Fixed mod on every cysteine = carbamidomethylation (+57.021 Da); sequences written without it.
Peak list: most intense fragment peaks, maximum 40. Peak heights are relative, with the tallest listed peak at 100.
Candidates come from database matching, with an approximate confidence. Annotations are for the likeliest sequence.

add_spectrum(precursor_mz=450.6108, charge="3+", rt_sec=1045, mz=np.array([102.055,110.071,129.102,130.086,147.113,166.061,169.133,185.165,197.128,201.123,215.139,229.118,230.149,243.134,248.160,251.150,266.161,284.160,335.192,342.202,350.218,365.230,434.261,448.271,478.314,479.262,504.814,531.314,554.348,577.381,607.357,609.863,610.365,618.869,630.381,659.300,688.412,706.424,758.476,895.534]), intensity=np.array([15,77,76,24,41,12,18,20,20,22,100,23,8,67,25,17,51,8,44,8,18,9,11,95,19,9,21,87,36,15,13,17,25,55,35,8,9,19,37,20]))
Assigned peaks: 102.055 Imm-E | 110.071 Imm-H | 129.102 y1-H2O | 130.086 y1-NH3 | 147.113 y1 | 169.133 int(VP-CO) | 197.128 int(VP) | 201.123 int(EV-CO) | 215.139 a2 | 229.118 int(EV) | 230.149 y2-H2O | 243.134 b2 | 248.160 y2 | 251.150 int(IH) | 266.161 y5(2+) | 284.160 int(PVS) | 335.192 y3 | 342.202 b3 | 350.218 int(VIH) | 365.230 int(HKV) | 434.261 y4 | 448.271 y8(2+) | 478.314 int(VIHK) | 479.262 int(EVIH) | 504.814 y9(2+) | 531.314 y5 | 554.348 y10(2+) | 609.863 y11-H2O(2+) | 610.365 y11-H2O(2+) M+1 | 618.869 y11(2+) | 630.381 y6 | 758.476 y7 | 895.534 y8
Shortlist:
1) IEVIHKVPVSTK: secure, 99%
Mods: none | Molecular formula: C62H108N16O17 | Calculated mass: 1348.8078 Da | Mass error: +2.0 ppm | From protein: Malic protein NAD-binding protein (Cthe_0344, A3DCA3)

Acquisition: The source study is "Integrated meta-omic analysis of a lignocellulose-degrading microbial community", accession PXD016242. Experimental condition: organism: SEM1b microbial consortium (Ruminiclostridium thermocellum, Coprothermobacter proteolyticus, Methanothermobacter thermautotrophicus and others); material: cells from culture; medium: spruce cellulose medium; time: 23 h. The digesting enzyme was trypsin. The peptide ions were fragmented by HCD; the mass spectrometer was Q Exactive.